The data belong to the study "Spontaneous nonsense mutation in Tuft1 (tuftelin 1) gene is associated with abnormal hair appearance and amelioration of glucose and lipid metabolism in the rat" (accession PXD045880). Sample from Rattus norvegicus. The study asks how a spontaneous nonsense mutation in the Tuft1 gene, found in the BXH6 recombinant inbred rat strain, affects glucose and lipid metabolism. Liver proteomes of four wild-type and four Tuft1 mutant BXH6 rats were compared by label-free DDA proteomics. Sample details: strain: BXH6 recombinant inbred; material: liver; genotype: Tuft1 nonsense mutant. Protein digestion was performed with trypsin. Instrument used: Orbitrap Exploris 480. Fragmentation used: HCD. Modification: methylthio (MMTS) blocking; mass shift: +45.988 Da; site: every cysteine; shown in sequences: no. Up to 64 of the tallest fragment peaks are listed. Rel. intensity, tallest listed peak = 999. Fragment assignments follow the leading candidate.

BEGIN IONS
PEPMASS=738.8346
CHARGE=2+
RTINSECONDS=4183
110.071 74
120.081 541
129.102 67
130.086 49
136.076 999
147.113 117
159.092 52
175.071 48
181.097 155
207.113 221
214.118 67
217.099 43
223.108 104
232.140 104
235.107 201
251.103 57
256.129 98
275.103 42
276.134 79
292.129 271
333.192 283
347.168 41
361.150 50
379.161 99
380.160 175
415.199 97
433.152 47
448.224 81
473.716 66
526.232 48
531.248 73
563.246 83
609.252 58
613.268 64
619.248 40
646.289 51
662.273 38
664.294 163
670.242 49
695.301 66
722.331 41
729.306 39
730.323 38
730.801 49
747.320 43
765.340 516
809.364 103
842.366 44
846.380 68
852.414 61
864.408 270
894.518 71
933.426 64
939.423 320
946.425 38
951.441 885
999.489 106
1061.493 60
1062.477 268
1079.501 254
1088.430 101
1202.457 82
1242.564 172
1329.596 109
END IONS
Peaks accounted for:
- 147.113: y1
- 333.192: y2
- 448.224: y3
- 563.246: y4
- 664.294: y5
- 765.340: y6
- 864.408: y7
- 951.441: y8
- 1079.501: y9
- 1242.564: y10
- 1329.596: y11
- 235.107: b2
- 526.232: b4
- 613.268: b5
- 129.102: y1-H2O
- 130.086: y1-NH3
- 646.289: y5-H2O
- 933.426: y8-H2O
- 1061.493: y9-H2O
- 1062.477: y9-NH3
- 531.248: y9-H2O^2
- 217.099: b2-H2O
- 380.160: b3-H2O
- 695.301: b6-NH3
- 207.113: a2
- 730.323: precursor-NH3^2
- 223.108: int SY-CO
- 251.103: int SY
- 292.129: int YQ
- 361.150: int SYQ-H2O
- 379.161: int SYQ
- 120.081: imm. F
- 136.076: imm. Y
- 159.092: imm. W
Sequences that fit:
1) FSYQSVTTDDWK (confidence 0.99)
PTMs: none
Chemical formula: C67H93N15O23
Theoretical neutral mass: 1475.6569 Da
Share of listed intensity explained: 74%
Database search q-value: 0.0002
From protein: Leukotriene A-4 hydrolase (Lta4h, P30349)
Location: 415-426
Order not shown by the fragments: none